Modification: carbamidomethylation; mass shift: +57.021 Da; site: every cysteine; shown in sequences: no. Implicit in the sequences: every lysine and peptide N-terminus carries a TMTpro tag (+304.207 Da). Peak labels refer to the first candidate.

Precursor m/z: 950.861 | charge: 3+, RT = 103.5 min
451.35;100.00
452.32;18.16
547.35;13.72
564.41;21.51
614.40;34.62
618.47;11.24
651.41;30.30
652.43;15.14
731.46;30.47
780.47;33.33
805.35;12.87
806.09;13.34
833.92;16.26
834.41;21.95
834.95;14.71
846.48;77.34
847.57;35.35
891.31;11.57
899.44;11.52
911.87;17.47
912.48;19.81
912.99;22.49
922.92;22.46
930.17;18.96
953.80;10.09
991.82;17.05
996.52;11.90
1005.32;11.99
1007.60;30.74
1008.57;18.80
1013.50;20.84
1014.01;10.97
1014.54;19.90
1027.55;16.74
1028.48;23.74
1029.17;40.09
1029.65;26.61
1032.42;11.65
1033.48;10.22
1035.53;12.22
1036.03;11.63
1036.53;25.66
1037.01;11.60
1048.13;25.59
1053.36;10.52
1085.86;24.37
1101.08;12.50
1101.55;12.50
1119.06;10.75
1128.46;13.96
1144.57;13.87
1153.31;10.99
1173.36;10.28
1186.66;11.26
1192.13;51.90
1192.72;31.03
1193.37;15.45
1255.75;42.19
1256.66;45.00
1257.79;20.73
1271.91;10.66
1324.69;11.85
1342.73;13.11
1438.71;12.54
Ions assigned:
  451.35 y1+
  452.32 y1+ 13C
  547.35 b2+
  564.41 y2+
  618.47 b3+ or y9++
  651.41 y3+
  652.43 y3+ 13C
  731.46 b4+
  780.47 y4+
  846.48 b5+
  847.57 b5+ 13C
  953.80 y15++
  1007.60 y7+
  1008.57 y7+ 13C
  1036.53 b17++
  1255.75 b9+
  1342.73 b10+
Shortlist:
  EIAIDVPNVSWSDIGGLESIK, probability 0.99
Modified residues: only the fixed ones
Elemental formula: C116[13C]14H210N26[15N]4O40
Monoisotopic mass: 2849.5672 Da
Matched intensity: 38%
Protein: ATPase family gene 2 protein homolog A (AFG2A, Q8NB90)
Protein positions: 616-636
Organism: Homo sapiens
Stretches of unproven order: E1-I2, A3-I4, P7-V9, W11-I14, G15-L17

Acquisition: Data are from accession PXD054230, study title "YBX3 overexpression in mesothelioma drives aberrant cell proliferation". The sample was obtained from Homo sapiens. Conditions of this sample: material: cultured cells; mixed conditions: mesothelioma patient-derived cell lines 7T, 8T, 13T and healthy primary control cells. Digestion: trypsin. Spectra were acquired by CID fragmentation; the instrument was Orbitrap Fusion Lumos. Fragments were measured at unit resolution, so match them within 0.5 m/z.